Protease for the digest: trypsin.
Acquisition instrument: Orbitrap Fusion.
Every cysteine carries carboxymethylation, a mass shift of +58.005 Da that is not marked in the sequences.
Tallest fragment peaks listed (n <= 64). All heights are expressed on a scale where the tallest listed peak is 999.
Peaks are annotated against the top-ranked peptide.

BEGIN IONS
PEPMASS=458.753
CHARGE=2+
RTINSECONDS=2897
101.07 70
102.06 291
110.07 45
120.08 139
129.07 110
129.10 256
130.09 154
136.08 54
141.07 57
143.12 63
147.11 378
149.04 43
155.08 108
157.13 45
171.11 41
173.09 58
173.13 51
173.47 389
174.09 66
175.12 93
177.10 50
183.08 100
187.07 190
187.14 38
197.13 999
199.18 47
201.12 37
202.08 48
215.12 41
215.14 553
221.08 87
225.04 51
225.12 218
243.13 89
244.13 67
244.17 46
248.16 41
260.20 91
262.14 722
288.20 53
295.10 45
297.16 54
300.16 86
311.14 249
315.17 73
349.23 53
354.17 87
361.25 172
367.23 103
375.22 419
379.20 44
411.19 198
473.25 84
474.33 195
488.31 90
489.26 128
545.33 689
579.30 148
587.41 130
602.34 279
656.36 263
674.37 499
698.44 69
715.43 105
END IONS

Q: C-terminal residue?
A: Residue: lysine (K).

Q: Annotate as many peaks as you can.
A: 147.11 [y1], 262.14 [y2], 375.22 [y3], 488.31 [y4], 545.33 [y5], 674.37 [y6], 243.13 [b2], 129.10 [y1-H2O], 130.09 [y1-NH3], 244.13 [y2-H2O], 656.36 [y6-H2O], 225.12 [b2-H2O], 354.17 [b3-H2O], 411.19 [b4-H2O], 102.06 [a1], 215.14 [a2], 143.12 [int GL-CO], 171.11 [int GL], 187.07 [int EG], 300.16 [int LEG]

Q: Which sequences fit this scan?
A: ELEGLIDK (almost certain)

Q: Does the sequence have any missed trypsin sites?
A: No missed cleavages.

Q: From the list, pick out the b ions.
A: b2.

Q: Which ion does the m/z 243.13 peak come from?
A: That's b2 at m/z 243.13, in other words the first 2 residues (EL), charge 1+.

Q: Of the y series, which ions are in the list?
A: y1, y2, y3, y4, y5 and y6.